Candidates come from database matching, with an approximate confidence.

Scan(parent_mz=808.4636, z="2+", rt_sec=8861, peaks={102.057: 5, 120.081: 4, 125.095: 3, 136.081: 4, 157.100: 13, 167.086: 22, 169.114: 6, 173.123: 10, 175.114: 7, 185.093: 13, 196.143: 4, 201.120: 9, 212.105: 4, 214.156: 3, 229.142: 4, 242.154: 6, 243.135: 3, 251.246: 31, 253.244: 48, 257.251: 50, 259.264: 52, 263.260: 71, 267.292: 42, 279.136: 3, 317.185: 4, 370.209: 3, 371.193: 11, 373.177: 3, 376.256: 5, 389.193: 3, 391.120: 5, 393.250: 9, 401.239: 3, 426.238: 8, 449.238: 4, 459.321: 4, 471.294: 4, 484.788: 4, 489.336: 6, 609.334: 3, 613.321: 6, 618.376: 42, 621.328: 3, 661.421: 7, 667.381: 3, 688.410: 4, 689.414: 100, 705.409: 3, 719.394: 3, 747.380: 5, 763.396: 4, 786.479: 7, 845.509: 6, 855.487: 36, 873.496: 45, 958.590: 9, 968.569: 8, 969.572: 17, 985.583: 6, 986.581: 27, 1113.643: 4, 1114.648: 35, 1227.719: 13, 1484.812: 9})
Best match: [TMTpro]-ALEAPSIQIQEL
Match confidence: 99%
Modifications: a TMTpro tag on the N-terminus
Chemical formula: C66[13C]7H123N15[15N]2O23
Theoretical neutral mass: 1614.9153 Da
Share of listed intensity explained: 42%
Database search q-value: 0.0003
Measured neutral mass: 1614.913 Da
Residues the ladder does not order: Q10-E11
What each peak is: 243.14 (y2-H2O) | 370.21 (internal QIQ) | 371.19 (y3-H2O) | 376.26 (b1) | 489.34 (b2) | 613.32 (y5-NH3) | 618.38 (b3) | 661.42 (a4) | 689.41 (b4) | 786.48 (b5) | 845.51 (a6) | 855.49 (b6-H2O) | 873.50 (b6) | 958.59 (a7) | 968.57 (b7-H2O) | 986.58 (b7) | 1114.65 (b8) | 1227.72 (b9) | 1484.81 (b11)

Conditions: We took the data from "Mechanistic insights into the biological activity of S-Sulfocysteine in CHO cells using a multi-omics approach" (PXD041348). The sample comes from Cricetulus griseus. Conditions of this sample: run type: fraction series; strain: CHO-K1 GS; material: cells; extract: tryptic peptides, high pH reversed-phase fraction; fraction: fraction 2. For digestion, trypsin was used. Acquisition instrument: timsTOF Pro.